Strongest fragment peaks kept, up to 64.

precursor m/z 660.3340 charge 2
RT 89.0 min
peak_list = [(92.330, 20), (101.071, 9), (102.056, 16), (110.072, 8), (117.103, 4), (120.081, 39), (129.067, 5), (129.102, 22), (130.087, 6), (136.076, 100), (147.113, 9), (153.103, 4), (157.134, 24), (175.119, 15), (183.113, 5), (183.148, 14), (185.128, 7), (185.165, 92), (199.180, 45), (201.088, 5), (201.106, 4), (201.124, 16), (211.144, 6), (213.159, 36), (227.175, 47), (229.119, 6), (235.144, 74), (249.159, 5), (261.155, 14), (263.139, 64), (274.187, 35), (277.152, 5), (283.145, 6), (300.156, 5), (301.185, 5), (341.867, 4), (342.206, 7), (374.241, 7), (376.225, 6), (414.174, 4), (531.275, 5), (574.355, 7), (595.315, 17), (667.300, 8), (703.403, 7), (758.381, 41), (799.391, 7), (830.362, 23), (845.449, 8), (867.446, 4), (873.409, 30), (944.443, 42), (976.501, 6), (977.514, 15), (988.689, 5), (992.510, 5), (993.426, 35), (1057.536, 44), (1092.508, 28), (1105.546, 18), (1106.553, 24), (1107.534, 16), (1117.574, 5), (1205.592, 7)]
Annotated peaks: 175.119 (y1), 595.315 (y5), 758.381 (y6), 873.409 (y7), 944.443 (y8), 1057.536 (y9), 263.139 (b2), 376.225 (b3), 235.144 (a2), 300.156 (internal LAD), 136.076 (imm(Y))
Ranking:
- VYLADYGLSYR (prob. 99%)
Modified residues: none | Elemental formula: C62H90N14O18 | Monoisotopic mass: 1318.6558 Da | Precursor mass error: -1.7 ppm | Explained intensity: 36% | Bond coverage: 6 of 10 | Protein match: Serine/threonine-protein kinase VRK2 (Vrk2, Q8BN21) | Protein positions: 182-192 | Species: Mus musculus | Observed mass: 1318.653 Da | Residues the ladder does not order: V1-Y2, G7-Y10

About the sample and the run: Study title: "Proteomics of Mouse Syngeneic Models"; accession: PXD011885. Sampled organism(s): Mus musculus. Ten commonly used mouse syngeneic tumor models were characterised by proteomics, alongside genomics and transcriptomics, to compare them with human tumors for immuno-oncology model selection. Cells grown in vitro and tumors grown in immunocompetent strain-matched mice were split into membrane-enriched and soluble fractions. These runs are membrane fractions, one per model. Sample conditions: strain: 4T1; tumor type: breast cancer; extract: membrane-enriched fraction. Proteins were digested with trypsin. MS2 spectra: HCD, acquired on Q Exactive.